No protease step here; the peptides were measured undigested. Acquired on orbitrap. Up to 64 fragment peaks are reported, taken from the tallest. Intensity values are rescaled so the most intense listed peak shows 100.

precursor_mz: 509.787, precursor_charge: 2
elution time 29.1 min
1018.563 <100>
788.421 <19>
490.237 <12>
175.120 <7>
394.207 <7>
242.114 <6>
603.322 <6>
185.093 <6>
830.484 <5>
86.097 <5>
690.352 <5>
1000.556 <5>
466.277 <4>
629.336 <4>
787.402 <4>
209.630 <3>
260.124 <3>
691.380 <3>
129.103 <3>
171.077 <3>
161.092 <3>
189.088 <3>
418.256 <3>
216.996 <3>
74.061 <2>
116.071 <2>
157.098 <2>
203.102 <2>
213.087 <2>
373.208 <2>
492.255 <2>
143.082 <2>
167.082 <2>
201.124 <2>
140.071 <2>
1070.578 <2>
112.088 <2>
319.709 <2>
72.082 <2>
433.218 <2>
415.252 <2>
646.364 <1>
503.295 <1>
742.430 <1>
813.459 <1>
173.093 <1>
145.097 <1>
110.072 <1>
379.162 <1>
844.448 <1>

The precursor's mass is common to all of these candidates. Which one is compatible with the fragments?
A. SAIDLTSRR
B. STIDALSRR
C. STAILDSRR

It's C: STAILDSRR.

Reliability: almost certain
Peaks accounted for: 175.12: y1, 418.26: y3, 646.36: y5, 830.48: y7, 466.28: y8(2+), 189.09: b2, 260.12: b3, 373.21: b4, 844.45: b8, 629.34: y5-NH3, 742.43: y6-NH3, 813.46: y7-NH3, 171.08: b2-H2O, 242.11: b3-H2O, 161.09: a2, 1018.56: parent, 74.06: imm(T), 86.10: imm(L/I), 112.09: imm(R-NH3)